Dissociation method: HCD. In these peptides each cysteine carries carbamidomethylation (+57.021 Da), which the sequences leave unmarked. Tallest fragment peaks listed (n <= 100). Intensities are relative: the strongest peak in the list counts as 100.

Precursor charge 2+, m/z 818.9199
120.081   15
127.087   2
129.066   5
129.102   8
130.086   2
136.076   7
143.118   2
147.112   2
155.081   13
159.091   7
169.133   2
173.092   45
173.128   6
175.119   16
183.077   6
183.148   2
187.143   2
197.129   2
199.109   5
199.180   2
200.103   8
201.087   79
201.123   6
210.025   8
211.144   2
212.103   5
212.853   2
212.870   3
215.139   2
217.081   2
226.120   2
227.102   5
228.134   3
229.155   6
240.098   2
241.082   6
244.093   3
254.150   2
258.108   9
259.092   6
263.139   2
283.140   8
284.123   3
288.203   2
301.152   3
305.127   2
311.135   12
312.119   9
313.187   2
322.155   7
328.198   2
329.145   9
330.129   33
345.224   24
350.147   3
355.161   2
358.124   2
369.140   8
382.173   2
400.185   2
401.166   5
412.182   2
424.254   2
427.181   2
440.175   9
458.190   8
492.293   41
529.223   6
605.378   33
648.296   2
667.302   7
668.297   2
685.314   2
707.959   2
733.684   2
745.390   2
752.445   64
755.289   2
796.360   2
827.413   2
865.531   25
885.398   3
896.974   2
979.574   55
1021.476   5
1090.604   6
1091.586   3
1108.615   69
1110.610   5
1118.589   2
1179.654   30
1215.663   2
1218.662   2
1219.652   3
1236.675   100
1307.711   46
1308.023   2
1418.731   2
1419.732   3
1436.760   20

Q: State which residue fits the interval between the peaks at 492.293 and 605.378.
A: A difference of 113.085 is observed; it matches leucine or isoleucine (L/I), residue mass 113.084.

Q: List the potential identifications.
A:
1) AEEAGAENLFIFGLR	confident

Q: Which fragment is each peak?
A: 120.081 [Imm-F], 129.066 [internal AG], 173.092 [a2], 175.119 [y1], 183.077 [b2-18], 200.103 [internal AGA], 201.087 [b2], 228.134 [internal NL], 240.098 [internal EAG-18], 241.082 [internal EE-18], 244.093 [internal EN], 258.108 [internal EAG], 259.092 [internal EE], 288.203 [y2], 312.119 [b3-18], 328.198 [y3-17], 329.145 [internal EAGA], 330.129 [b3], 345.224 [y3], 401.166 [b4], 440.175 [b5-18], 458.190 [b5], 492.293 [y4], 529.223 [b6], 605.378 [y5], 752.445 [y6], 755.289 [b8-17], 865.531 [y7], 885.398 [b9], 979.574 [y8], 1090.604 [y9-18], 1091.586 [y9-17], 1108.615 [y9], 1179.654 [y10], 1218.662 [y11-18], 1219.652 [y11-17], 1236.675 [y11], 1307.711 [y12], 1418.731 [y13-18], 1419.732 [y13-17], 1436.760 [y13]